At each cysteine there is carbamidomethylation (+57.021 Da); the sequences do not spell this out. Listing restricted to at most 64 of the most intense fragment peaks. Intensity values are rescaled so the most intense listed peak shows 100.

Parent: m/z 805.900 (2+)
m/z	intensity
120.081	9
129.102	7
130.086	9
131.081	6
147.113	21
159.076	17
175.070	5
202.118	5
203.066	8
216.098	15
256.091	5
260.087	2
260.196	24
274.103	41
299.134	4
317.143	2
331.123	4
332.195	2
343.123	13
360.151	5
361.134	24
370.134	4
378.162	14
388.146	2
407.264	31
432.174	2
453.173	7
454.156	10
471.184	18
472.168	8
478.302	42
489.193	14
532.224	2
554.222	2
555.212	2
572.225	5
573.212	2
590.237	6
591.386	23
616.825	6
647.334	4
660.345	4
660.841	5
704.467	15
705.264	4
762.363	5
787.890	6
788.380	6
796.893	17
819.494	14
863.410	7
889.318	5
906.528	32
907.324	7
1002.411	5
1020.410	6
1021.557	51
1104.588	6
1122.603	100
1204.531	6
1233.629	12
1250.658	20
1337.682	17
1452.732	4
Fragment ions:
147.11: y1 +K
260.20: y2 +I
407.26: y3 +F
478.30: y4 +A
591.39: y5 +I
704.47: y6 +I
819.49: y7 +D
906.53: y8 +S
1021.56: y9 +D
1122.60: y10 +T
1250.66: y11 +Q
1337.68: y12 +S
1452.73: y13 +D
159.08: b2 +TG
274.10: b3 +D
361.13: b4 +S
489.19: b5 +Q
590.24: b6 +T
705.26: b7 +D
907.32: b9 +SD
1020.41: b10 +I
1204.53: b12 +IA
129.10: y1-H2O
130.09: y1-NH3
1104.59: y10-H2O
1233.63: y11-NH3
616.83: y11-H2O^2+
660.35: y12-H2O^2+
660.84: y12-NH3^2+
256.09: b3-H2O
343.12: b4-H2O
471.18: b5-H2O
472.17: b5-NH3
572.23: b6-H2O
573.21: b6-NH3
889.32: b9-H2O
131.08: a2
796.89: precursor-H2O^2+
175.07: int. DS-CO
203.07: int. DS
216.10: int. SQ
260.09: int. GDS
299.13: int. SQT-H2O
317.14: int. SQT
331.12: int. DSQ
332.20: int. IAF
388.15: int. GDSQ
432.17: int. DSQT
120.08: Imm-F
Interpretation: TGDSQTDSDIIAFIK
Match probability: 99%
Other contenders: none
Modified residues: none; Matched intensity: 89%; Bonds covered: 13 of 14; Source protein: Kinesin-like protein KIF6 (KIF6, Q6ZMV9); Order taken from the database: T1-G2

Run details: Taxonomy: Homo sapiens. For these spectra the fragmentation method was HCD.